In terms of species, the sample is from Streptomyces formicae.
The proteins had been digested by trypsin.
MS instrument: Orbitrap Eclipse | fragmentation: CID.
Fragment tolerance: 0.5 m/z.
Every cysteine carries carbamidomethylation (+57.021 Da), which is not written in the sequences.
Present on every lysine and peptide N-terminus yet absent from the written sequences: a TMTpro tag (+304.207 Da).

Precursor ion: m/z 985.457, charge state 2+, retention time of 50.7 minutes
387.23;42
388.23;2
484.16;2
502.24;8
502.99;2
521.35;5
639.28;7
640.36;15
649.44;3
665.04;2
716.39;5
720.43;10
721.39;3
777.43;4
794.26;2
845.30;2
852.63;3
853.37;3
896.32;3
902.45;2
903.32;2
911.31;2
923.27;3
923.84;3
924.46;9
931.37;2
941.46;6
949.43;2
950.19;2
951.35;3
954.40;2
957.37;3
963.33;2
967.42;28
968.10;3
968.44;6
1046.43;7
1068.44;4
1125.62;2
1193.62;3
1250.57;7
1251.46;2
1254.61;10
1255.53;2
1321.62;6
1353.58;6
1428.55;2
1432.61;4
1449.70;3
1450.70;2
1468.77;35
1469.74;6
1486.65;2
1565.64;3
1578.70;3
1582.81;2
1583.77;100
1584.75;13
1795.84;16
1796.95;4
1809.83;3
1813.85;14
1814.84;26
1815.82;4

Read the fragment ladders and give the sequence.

Taking the precursor at m/z 985.457 with its charge of 2+, we get a neutral mass of 1968.899 Da.

y series (read from the C-terminus; start 19.018, water plus a proton):
y ion 387.23: +368.21 = a gap of unknown composition
y ion 502.24: +115.01 = D
y ion 716.39: +214.15 = a gap consistent with D + V, or L/I + T
y ion 845.30: +128.91 = E
y ion 902.45: +57.15 = G
y ion 1046.43: +143.98 = a gap consistent with G + S
y ion 1193.62: +147.19 = F
y ion 1250.57: +56.95 = G
y ion 1321.62: +71.05 = A
y ion 1449.70: +128.08 = Q
y ion 1578.70: +129.00 = E
From: last y ion; to: whole peptide (MH+); difference: 391.21 = S with the terminal +304.21

The b series goes from the N-terminus, and its starting value is a proton (1.007):
b2 521.35: +520.34 = a gap consistent with D + T, or E + S, after taking off the terminal +304.21
b3 649.44: +128.09 = Q
b4 720.43: +70.99 = A
b5 777.43: +57.00 = G
b6 924.46: +147.03 = F
b8 1068.44: +143.98 = a gap consistent with G + S
b9 1125.62: +57.18 = G
b10 1254.61: +128.99 = E
b11 1353.58: +98.97 = V
b12 1468.77: +115.19 = D
b13 1583.77: +115.00 = D
b15 1795.84: +212.07 = a gap consistent with D + P, or L/I + V
How far from the last b ion to MH+ minus water? 156.06 = R

Result: SEQAGF[143.98]GEVDD[212.07]R, incomplete where a mass is shown.

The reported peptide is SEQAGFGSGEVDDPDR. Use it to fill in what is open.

- GS: calculated 144.053, observed 143.98
- PD: calculated 212.080, observed 212.07
Peptide mass: 1968.899 Da (calculated).

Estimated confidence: secure
Labelled peaks: y3 (387.23) | y4 (502.24) | y6 (716.39) | y7 (845.30) | y8 (902.45) | y10 (1046.43) | y11 (1193.62) | y12 (1250.57) | y13 (1321.62) | y14 (1449.70) | y15 (1578.70) | b2 (521.35) | b3 (649.44) | b4 (720.43) | b5 (777.43) | b6 (924.46) | b8 (1068.44) | b9 (1125.62) | b10 (1254.61) | b11 (1353.58) | b12 (1468.77) | b13 (1583.77) | b15 (1795.84) | y4-H2O (484.16) | y14-NH3 (1432.61) | y3 isotope (388.23) | b4 isotope (721.39) | y12 isotope (1251.46) | b10 isotope (1255.53) | b12 isotope (1469.74) | b13 isotope (1584.75) | b15 isotope (1796.95)